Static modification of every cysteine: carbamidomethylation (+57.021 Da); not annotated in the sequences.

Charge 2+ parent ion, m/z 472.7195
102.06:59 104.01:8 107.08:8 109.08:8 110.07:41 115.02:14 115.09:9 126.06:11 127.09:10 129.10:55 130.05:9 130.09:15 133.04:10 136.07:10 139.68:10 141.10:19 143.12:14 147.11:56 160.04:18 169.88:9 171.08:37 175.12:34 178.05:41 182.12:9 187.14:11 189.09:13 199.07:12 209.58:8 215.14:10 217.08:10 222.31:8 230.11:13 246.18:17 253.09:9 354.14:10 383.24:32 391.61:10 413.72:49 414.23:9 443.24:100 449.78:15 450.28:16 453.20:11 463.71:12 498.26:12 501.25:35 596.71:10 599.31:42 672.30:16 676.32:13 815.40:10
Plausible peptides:
1. ESETDHVK, 99%
Modifications: none
Molecular formula: C38H61N11O17
Calculated monoisotopic mass: 943.4247 Da
Precursor mass error: -0.3 ppm
Explained intensity: 39%
Observed mass: 943.424 Da
Fragment assignments: a1 = 102.06, y1 = 147.11, y1-18 = 129.10, y5 = 599.31, imm H = 110.07, y3 = 383.24, y2 = 246.18, y1-17 = 130.09, a2 = 189.09, y4 = 498.26, b2-18 = 199.07, precursor-18^2 = 463.71, b2 = 217.08, y7 = 815.40, TDH internal = 354.14

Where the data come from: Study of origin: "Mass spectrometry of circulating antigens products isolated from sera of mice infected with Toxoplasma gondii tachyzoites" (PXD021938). Sample conditions: organism: Mus musculus infected with Toxoplasma gondii; material: serum; treatment: infection with T. gondii RH tachyzoites; time: 60 h post-infection; extract: immunoprecipitation with anti-ESA mouse serum, SDS-PAGE. The enzyme used for digestion was trypsin. Which instrument? Q Exactive HF.